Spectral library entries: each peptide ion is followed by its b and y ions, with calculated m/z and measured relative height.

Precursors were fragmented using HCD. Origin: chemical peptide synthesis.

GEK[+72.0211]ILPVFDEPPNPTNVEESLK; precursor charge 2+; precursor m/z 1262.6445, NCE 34
147.1128 27 y1+
187.0713 32 b2+
260.1969 9 y2+
347.2289 41 y3+
387.1874 999 b3+
476.2715 32 y4+
500.2715 316 b4+
605.3141 61 y5+
613.3555 61 b5+
662.8408 42 y12++
704.3825 33 y6+
710.4083 8 b6+
809.4767 9 b7+
818.4254 35 y7+
1016.5259 200 y9+
1089.5337 17 b19++
1130.5688 37 y10+
1227.6216 78 y11+
1324.6743 388 y12+
1453.7169 41 y13+
1568.7439 30 y14+
1715.8123 23 y15+
1814.8807 8 y16+
1911.9335 39 y17+

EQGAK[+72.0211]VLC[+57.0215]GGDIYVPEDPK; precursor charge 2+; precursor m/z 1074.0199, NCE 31
147.1128 62 y1+
244.1656 508 y2+
258.1085 53 b2+
315.1299 33 b3+
359.1925 66 y3+
386.1670 48 b4+
585.2878 999 y5+
586.2831 270 b5+
684.3563 95 y6+
685.3515 99 b6+
731.8478 3 y13++
781.8796 4 b14++
798.4356 39 b7+
847.4196 27 y7+
916.9586 13 y16++
960.5037 39 y8+
1015.4877 51 b9+
1075.5306 19 y9+
1132.5521 13 y10+
1189.5735 90 y11+
1300.6201 2 b12+
1462.6882 8 y13+
1889.9314 4 y17+

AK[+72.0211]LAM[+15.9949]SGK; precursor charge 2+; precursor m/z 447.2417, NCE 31
147.1128 999 y1+
204.1343 39 y2+
272.1605 839 b2+
291.1663 194 y3+
385.2445 89 b3+
411.7231 147 y7++
438.2017 114 y4+
509.2388 594 y5+
622.3229 931 y6+
747.3705 114 b7+
822.4390 135 y7+

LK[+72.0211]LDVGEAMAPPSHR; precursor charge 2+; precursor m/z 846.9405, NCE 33
175.1190 999 y1+
314.2074 607 b2+
593.3154 609 y5+
664.3525 176 y6+
1052.4941 684 y10+
1266.5896 259 y12+
1379.6736 297 y13+

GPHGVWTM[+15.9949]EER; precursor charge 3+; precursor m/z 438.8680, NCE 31
155.0815 75 b2+
175.0846 173 b4++
175.1190 999 y1+
290.6234 79 y4++
292.1404 166 b3+
304.1616 607 y2+
317.6584 123 b6++
341.1472 156 y5++
349.1619 367 b4+
368.1823 73 b7++
433.2041 675 y3+
448.2303 248 b5+
580.2396 560 y4+
681.2872 236 y5+
735.3573 50 b7+
867.3665 15 y6+

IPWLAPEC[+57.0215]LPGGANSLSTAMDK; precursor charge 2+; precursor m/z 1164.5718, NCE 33
147.1128 127 y1+
211.1441 274 b2+
262.1397 174 y2+
397.2234 999 b3+
510.3075 220 b4+
565.2650 129 y5+
581.3446 174 b5+
652.2971 154 y6+
1094.5146 252 y11+
1248.5889 729 y13+
1362.6875 128 b13+
1747.7990 457 y17+

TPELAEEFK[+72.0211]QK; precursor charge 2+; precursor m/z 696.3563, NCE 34
147.1128 265 y1+
199.1077 674 b2+
275.1714 173 y2+
328.1503 621 b3+
441.2344 131 b4+
475.2875 330 y3+
476.2427 61 y7++
512.2715 86 b5+
559.2742 110 b9++
622.3559 348 y4+
641.3141 90 b6+
645.8325 263 y10++
751.3985 255 y5+
770.3567 106 b7+
880.4411 534 y6+
951.4782 999 y7+
1064.5623 618 y8+
1193.6049 375 y9+

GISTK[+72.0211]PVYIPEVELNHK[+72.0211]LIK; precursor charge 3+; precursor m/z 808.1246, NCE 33
147.1128 148 y1+
171.1128 309 b2+
187.1441 20 y3++
258.1448 167 b3+
260.1969 63 y2+
359.1925 79 b4+
373.2809 24 y3+
573.3970 46 y4+
583.3506 33 y9++
696.3983 305 y11++
710.4559 61 y5+
752.9403 63 y12++
824.4988 73 y6+
834.4720 32 y13++
932.5326 60 y15++
937.5829 50 y7+
1066.6255 71 y8+
1165.6940 75 y9+
1391.7893 999 y11+
1504.8734 38 y12+
1667.9366 40 y13+

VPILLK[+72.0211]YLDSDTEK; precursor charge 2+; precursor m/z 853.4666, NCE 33
147.1128 338 y1+
197.1284 935 b2+
276.1554 108 y2+
310.2125 427 b3+
377.2031 251 y3+
423.2966 459 b4+
492.2300 134 y4+
536.3807 119 b5+
579.2620 546 y5+
694.2890 350 y6+
736.4968 115 b6+
803.9324 170 y13++
807.3730 450 y7+
970.4364 999 y8+
1170.5525 955 y9+
1283.6366 765 y10+
1396.7206 743 y11+
1509.8047 198 y12+

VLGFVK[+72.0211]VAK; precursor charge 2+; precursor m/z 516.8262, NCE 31
147.1128 64 y1+
213.1598 359 b2+
218.1499 92 y2+
270.1812 98 b3+
308.7050 9 y5++
317.2183 102 y3+
382.2393 37 y6++
410.7500 5 y7++
417.2496 24 b4+
467.2920 23 y8++
516.3181 8 b5+
517.3344 395 y4+
616.4028 160 y5+
716.4341 28 b6+
763.4713 88 y6+
815.5026 1 b7+
820.4927 999 y7+
886.5397 5 b8+
933.5768 200 y8+

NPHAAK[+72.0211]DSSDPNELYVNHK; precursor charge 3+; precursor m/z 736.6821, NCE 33
147.1128 222 y1+
212.1030 554 b2+
284.1717 331 y2+
346.1797 129 b6++
349.1619 153 b3+
387.2189 53 y6++
398.2146 472 y3+
403.6932 174 b7++
420.1990 147 b4+
447.2092 128 b8++
490.7253 39 b9++
491.2361 226 b5+
497.2831 473 y4+
508.7616 70 y8++
548.2387 36 b10++
557.2880 821 y9++
614.8015 72 y10++
653.7866 47 b12++
660.3464 999 y5+
691.3522 220 b6+
718.3079 125 b13++
773.4304 659 y6+
806.3792 284 b7+
893.4112 131 b8+
902.4730 315 y7+
980.4432 53 b9+
1016.5160 402 y8+
1095.4701 497 b10+
1113.5687 646 y9+
1228.5957 58 y10+
1402.6598 42 y12+